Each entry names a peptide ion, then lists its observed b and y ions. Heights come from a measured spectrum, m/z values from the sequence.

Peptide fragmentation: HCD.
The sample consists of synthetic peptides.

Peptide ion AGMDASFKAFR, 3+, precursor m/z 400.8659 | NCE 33
(129.066;23) "b2+"
(175.119;100) "y1+"
(261.163;12) "y4++"
(322.187;19) "y2+"
(334.698;18) "y5++"
(378.214;29) "y6++"
(393.224;91) "y3+"
(413.732;39) "y7++"
(471.246;53) "y8++"
(521.319;84) "y4+"
(565.277;24) "y10++"
(668.388;66) "y5+"
(755.420;88) "y6+"
(826.457;68) "y7+"
(941.484;94) "y8+"

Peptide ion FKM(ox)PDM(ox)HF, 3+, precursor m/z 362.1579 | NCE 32
(166.086;98) "y1+"
(276.171;83) "b2+"
(303.145;100) "y2+"
(423.206;24) "b3+"
(450.181;44) "y3+"
(565.208;17) "y4+"
(662.260;70) "y5+"

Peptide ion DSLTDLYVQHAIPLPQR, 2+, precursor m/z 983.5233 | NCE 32
(175.119;11) "y1+"
(203.066;4) "b2+"
(303.178;2) "y2+"
(316.150;8) "b3+"
(400.230;27) "y3+"
(417.198;7) "b4+"
(466.277;3) "y8++"
(513.314;3) "y4+"
(532.225;12) "b5+"
(579.841;2) "y10++"
(610.367;100) "y5+"
(645.309;13) "b6+"
(661.372;5) "y11++"
(717.914;7) "y12++"
(723.451;24) "y6+"
(775.428;2) "y13++"
(794.488;31) "y7+"
(808.372;11) "b7+"
(825.952;3) "y14++"
(907.441;5) "b8+"
(926.010;2) "y16++"
(931.547;44) "y8+"
(1059.606;37) "y9+"
(1158.674;29) "y10+"
(1172.558;8) "b10+"
(1243.595;17) "b11+"
(1321.738;22) "y11+"
(1356.679;15) "b12+"
(1434.822;6) "y12+"
(1549.849;8) "y13+"
(1566.816;2) "b14+"
(1650.896;5) "y14+"

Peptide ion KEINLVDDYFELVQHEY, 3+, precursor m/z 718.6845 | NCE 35
(182.081;24) "y1+"
(243.140;9) "b4++"
(258.145;6) "b2+"
(299.682;2) "b5++"
(338.158;8) "y5++"
(349.216;8) "b6++"
(371.229;16) "b3+"
(394.701;4) "y6++"
(406.729;1) "b7++"
(448.183;100) "y3+"
(464.243;4) "b8++"
(485.272;10) "b4+"
(532.756;2) "y8++"
(545.774;2) "b9++"
(576.241;29) "y4+"
(598.356;37) "b5+"
(619.309;2) "b10++"
(675.310;38) "y5+"
(683.830;1) "b11++"
(697.424;16) "b6+"
(788.394;29) "y6+"
(812.451;8) "b7+"
(917.436;20) "y7+"
(922.465;1) "b15++"
(927.478;42) "b8+"
(986.986;1) "b16++"
(1064.505;8) "y8+"
(1090.542;27) "b9+"
(1237.610;1) "b10+"

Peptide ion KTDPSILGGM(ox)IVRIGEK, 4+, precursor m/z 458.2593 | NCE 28
(147.113;22) "y1+"
(276.155;2) "y2+"
(333.177;3) "y3+"
(345.177;8) "b3+"
(378.219;2) "b7++"
(396.897;9) "y11+++"
(434.592;2) "y12+++"
(446.261;7) "y4+"
(481.279;4) "y8++"
(509.789;10) "y9++"
(529.262;28) "b5+"
(538.300;100) "y10++"
(594.842;53) "y11++"
(602.362;5) "y5+"
(642.346;45) "b6+"
(651.384;3) "y12++"
(701.430;6) "y6+"
(743.427;3) "y14++"
(755.430;4) "b7+"
(814.515;4) "y7+"

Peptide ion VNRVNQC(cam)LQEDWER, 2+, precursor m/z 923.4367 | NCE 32
(175.119;42) "y1+"
(214.119;7) "b2+"
(370.220;10) "b3+"
(490.241;100) "y3+"
(583.331;4) "b5+"
(605.268;18) "y4+"
(711.390;8) "b6+"
(734.310;7) "y5+"
(816.881;4) "y12++"
(836.381;3) "b13++"
(862.369;7) "y6+"
(871.420;7) "b7+"
(975.453;6) "y7+"
(984.504;10) "b8+"
(1112.563;10) "b9+"
(1135.484;12) "y8+"
(1241.606;15) "b10+"
(1263.542;5) "y9+"
(1356.632;69) "b11+"
(1377.585;20) "y10+"
(1476.654;10) "y11+"
(1671.754;12) "b13+"

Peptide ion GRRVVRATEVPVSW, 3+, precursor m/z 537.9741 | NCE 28
(185.619;1) "b3++"
(205.097;66) "y1+"
(214.130;1) "b2+"
(292.129;100) "y2+"
(362.738;1) "b6++"
(370.231;1) "b3+"
(391.198;1) "y3+"
(398.257;1) "b7++"
(448.780;1) "b8++"
(488.250;6) "y4+"
(513.302;11) "b9++"
(562.836;32) "b10++"
(587.319;1) "y5+"
(611.362;4) "b11++"
(660.897;84) "b12++"
(704.413;14) "b13++"

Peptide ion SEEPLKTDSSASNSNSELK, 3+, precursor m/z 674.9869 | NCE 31
(147.113;20) "y1+"
(217.082;100) "b2+"
(260.197;16) "y2+"
(346.124;23) "b3+"
(389.239;4) "y3+"
(439.714;4) "y8++"
(443.177;3) "b4+"
(476.271;11) "y4+"
(556.261;3) "b5+"
(590.314;11) "y5+"
(616.786;3) "b12++"
(677.346;35) "y6+"
(684.356;7) "b6+"
(734.350;16) "y14++"
(791.389;40) "y7+"
(839.418;39) "y16++"
(878.421;56) "y8+"
(900.431;4) "b8+"
(903.939;7) "y17++"
(949.458;18) "y9+"
(987.463;5) "b9+"
(1036.491;6) "y10+"
(1074.495;6) "b10+"
(1123.523;21) "y11+"
(1145.532;5) "b11+"
(1339.597;9) "y13+"

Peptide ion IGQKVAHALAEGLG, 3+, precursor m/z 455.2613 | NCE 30
(171.113;12) "b2+"
(189.123;10) "y2+"
(299.171;10) "b3+"
(367.719;20) "b7++"
(403.238;65) "b8++"
(459.780;49) "b9++"
(495.298;41) "b10++"
(526.335;5) "b5+"
(559.819;22) "b11++"
(588.330;100) "b12++"
(597.372;5) "b6+"
(734.431;8) "b7+"
(805.468;16) "b8+"
(918.552;12) "b9+"
(989.589;2) "b10+"
(1175.653;3) "b12+"

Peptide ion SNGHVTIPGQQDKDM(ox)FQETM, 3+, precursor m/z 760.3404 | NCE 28
(150.058;43) "y1+"
(251.106;65) "y2+"
(380.149;5) "y3+"
(396.163;12) "b4+"
(495.231;23) "b5+"
(496.251;10) "b10++"
(508.207;4) "y4+"
(560.281;3) "b11++"
(596.279;32) "b6+"
(709.363;100) "b7+"
(739.355;9) "b14++"
(785.829;8) "y13++"
(806.416;4) "b8+"
(812.873;29) "b15++"
(863.437;8) "b9+"
(886.407;25) "b16++"
(942.429;6) "y16++"
(950.436;21) "b17++"
(991.496;9) "b10+"
(1014.958;28) "b18++"
(1065.481;6) "b19++"
(1119.554;4) "b11+"

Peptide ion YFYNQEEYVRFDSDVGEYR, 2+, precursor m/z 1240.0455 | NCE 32
(175.119;18) "y1+"
(311.139;14) "b2+"
(338.182;59) "y2+"
(524.246;8) "y4+"
(623.315;100) "y5+"
(753.355;8) "y12++"
(817.876;8) "y13++"
(825.374;61) "y7+"
(940.401;7) "y8+"
(1087.469;7) "y9+"
(1654.717;11) "b12+"
(1856.776;3) "b14+"

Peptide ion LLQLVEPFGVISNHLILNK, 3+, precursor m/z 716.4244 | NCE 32
(147.113;25) "y1+"
(227.175;51) "b2+"
(261.156;32) "y2+"
(355.234;70) "b3+"
(374.240;36) "y3+"
(468.318;10) "b4+"
(487.324;12) "y4+"
(604.362;17) "y11++"
(677.896;19) "y12++"
(726.422;100) "y13++"
(790.943;14) "y14++"
(897.020;11) "y16++"
(938.542;24) "y8+"
(1051.626;32) "y9+"
(1207.716;16) "y11+"
(1451.837;29) "y13+"

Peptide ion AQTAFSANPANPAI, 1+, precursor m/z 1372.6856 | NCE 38
(132.102;5) "y1+"
(200.103;78) "b2+"
(203.139;18) "y2+"
(300.192;100) "y3+"
(301.151;77) "b3+"
(372.188;24) "b4+"
(414.235;19) "y4+"
(519.256;17) "b5+"
(582.325;18) "y6+"
(606.288;10) "b6+"
(791.368;7) "b8+"

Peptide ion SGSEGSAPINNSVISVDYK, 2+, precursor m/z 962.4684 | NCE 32
(145.061;11) "b2+"
(147.113;14) "y1+"
(232.093;13) "b3+"
(310.176;52) "y2+"
(361.135;9) "b4+"
(418.157;6) "b5+"
(425.203;38) "y3+"
(505.189;7) "b6+"
(524.271;14) "y4+"
(576.226;11) "b7+"
(611.304;68) "y5+"
(626.333;3) "y11++"
(673.279;3) "b8+"
(674.859;21) "y12++"
(710.378;5) "y13++"
(724.388;46) "y6+"
(786.363;3) "b9+"
(823.456;13) "y7+"
(910.488;17) "y8+"
(1024.531;13) "y9+"
(1138.574;28) "y10+"
(1251.658;8) "y11+"
(1348.711;100) "y12+"
(1419.748;13) "y13+"
(1506.780;6) "y14+"
(1563.801;7) "y15+"